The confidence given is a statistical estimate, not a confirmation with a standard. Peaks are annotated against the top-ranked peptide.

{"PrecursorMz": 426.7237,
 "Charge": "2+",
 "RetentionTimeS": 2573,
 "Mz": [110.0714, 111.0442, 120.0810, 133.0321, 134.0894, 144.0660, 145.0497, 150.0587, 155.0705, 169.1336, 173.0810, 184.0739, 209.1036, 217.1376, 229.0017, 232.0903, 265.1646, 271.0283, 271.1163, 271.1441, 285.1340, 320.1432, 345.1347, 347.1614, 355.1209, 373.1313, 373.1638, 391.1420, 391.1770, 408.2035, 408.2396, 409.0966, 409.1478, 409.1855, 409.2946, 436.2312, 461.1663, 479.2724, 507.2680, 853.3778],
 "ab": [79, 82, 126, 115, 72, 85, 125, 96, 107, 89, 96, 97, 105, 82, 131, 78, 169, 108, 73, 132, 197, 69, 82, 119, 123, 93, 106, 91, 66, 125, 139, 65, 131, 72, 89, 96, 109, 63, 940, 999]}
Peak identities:
- y(1), 150.0587
- b(2), 209.1036
- b(5), 436.2312
- b(6), 507.2680
- a(6), 479.2724
- immonium H, 110.0714
Proposed peptides: {"HAAVGAPVM": "98%"}
Theoretical neutral mass: 851.4324 Da
Precursor error: +0.6 ppm
Intensity explained: 24%
Cleavages seen: 4 of 8
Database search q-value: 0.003
Organism: Homo sapiens
Neutral mass: 851.433 Da

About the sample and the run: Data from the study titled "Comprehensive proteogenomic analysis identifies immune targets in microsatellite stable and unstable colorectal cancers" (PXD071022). The sample was sourced from Homo sapiens. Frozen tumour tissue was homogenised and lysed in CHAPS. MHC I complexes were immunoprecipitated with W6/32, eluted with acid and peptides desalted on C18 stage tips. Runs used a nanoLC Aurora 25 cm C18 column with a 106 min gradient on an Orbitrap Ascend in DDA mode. Conditions of this sample: material: primary tumor tissue (rectum); clinical group: rectum adenocarcinoma; extract: HLA class I peptides (W6/32 immunoprecipitation). Digestion protocol: none (no protease). The instrument was Orbitrap Ascend.